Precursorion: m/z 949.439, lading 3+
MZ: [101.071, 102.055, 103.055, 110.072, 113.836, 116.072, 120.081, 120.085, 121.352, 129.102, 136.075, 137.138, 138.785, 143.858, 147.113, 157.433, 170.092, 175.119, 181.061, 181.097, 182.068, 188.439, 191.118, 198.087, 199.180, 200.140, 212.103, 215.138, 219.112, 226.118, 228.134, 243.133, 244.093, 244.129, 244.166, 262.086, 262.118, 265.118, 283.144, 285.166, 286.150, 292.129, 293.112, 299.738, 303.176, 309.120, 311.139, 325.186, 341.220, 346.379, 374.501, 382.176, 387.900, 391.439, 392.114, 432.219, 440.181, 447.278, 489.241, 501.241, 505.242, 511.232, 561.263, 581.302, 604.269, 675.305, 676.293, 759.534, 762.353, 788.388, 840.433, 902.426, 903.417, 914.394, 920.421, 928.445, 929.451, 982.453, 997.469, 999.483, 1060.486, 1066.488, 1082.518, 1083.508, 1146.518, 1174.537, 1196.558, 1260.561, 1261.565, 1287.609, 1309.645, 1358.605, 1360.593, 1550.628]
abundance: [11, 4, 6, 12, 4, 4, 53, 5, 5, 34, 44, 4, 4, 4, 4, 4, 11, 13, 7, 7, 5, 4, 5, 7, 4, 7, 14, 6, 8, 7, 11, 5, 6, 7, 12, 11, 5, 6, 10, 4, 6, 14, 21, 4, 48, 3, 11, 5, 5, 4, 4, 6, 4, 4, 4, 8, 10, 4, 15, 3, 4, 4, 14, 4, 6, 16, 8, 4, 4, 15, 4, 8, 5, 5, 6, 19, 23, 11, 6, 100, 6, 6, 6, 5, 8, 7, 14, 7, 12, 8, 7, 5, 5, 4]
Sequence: FNKDQQSAFYEILN[Deamidated]M[Oxidation]PNLNEEQR selected as M+1 (confidence 75%) or FNKDQ[Deamidated]QSAFYEILNM[Oxidation]PNLNEEQR selected as M+1 (confidence 15%)
Organism: Staphylococcus aureus
Explained peaks for the leading candidate:
175.119 y(1)
303.176 y(2)
432.219 y(3)
561.263 y(4)
675.305 y(5)
788.388 y(6)
902.426 y(7)
999.483 y(8)
1146.518 y(9)
262.118 b(2)
505.242 b(4)
1066.488 b(9)
1358.605 b(11)
285.166 y(2)-H2O
286.150 y(2)-NH3
982.453 y(8)-NH3
1082.518 y(9)-CH4SO
191.118 internal AF-CO
200.140 internal NL-CO
212.103 internal PN
215.138 internal EI-CO
219.112 internal AF
228.134 internal NL
243.133 internal EI
244.093 internal DQ
244.129 internal KD
265.118 internal YE-CO
283.144 internal FY-CO
293.112 internal YE
311.139 internal FY
325.186 internal PNL
382.176 internal AFY
440.181 internal FYE
101.071 imm. Q
102.055 imm. E
120.081 imm. F
136.075 imm. Y

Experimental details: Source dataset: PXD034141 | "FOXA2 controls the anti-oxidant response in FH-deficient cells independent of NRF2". Sample source (organism): Mus musculus. Sample details: strain: Fh1-/- clone 1 cell line; material: cells; genotype: Fh1 knockout; treatment: normal IgG pull-down; time: 48 hours culture; extract: RIME immunoprecipitation, on-bead tryptic digest. Digestion of the proteins employed trypsin. The measurements used Q Exactive HF as the mass spectrometer and HCD for fragmentation.